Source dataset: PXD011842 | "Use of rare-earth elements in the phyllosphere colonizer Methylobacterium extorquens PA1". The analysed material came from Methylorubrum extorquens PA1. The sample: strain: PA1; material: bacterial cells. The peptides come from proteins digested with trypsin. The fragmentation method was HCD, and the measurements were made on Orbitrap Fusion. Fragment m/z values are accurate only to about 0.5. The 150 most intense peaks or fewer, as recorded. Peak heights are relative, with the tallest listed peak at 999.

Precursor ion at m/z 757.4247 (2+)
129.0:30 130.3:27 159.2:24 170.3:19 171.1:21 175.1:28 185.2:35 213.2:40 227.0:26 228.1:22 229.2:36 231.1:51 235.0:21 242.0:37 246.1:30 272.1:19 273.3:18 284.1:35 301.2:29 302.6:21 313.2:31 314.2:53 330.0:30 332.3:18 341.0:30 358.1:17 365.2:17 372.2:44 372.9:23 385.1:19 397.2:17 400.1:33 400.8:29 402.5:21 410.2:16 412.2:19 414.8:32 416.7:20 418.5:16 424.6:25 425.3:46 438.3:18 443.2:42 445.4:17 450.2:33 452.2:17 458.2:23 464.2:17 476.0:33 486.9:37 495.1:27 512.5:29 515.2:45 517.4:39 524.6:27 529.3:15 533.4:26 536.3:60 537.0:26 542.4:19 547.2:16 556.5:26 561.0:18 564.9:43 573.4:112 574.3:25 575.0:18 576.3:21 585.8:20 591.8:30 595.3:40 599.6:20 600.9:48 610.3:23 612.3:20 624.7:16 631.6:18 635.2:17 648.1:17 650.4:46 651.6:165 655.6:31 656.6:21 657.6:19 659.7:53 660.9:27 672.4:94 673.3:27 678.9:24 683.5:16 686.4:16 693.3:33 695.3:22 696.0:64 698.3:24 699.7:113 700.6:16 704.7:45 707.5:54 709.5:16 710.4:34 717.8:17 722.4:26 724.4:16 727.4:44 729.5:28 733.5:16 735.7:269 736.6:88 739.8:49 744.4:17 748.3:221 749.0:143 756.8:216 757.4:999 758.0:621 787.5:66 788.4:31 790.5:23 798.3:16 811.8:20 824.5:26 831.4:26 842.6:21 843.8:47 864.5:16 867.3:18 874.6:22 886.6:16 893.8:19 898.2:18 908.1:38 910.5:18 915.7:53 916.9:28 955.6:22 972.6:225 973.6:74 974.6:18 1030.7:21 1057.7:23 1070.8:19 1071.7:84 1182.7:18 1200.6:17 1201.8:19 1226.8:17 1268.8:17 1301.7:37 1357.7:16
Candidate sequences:
* VLTEVGKDVPMVAR (99%)
PTMs: none; Molecular formula: C66H116N18O20S; Monoisotopic mass: 1512.8334 Da; Error: +1.0 ppm; Bonds covered: 10 of 13; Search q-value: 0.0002; Observed mass: 1512.835 Da; Order not fixed by the main ion series: V1-L2, P10-V12
Identified fragments: y1 175.1, a2 185.2, b2 213.2, y2-NH3 229.2, y2 246.1, b3 314.2, b4-H2O 425.3, b4 443.2, y9^2 486.9, y10^2 536.3, b5 542.4, y5 573.4, y5 13C 574.3, y11^2 600.9, y12^2 651.6, y6 672.4, y6 13C 673.3, b7-H2O 709.5, b7 727.4, precursor-H2O^2 748.3, y7 787.5, y7 13C 788.4, b8-H2O 824.5, b8 842.6, y8 915.7, y9-NH3 955.6, y9 972.6, y9 13C 973.6, y10 1071.7, y11-H2O 1182.7, y11 1200.6, b12 1268.8, y12 1301.7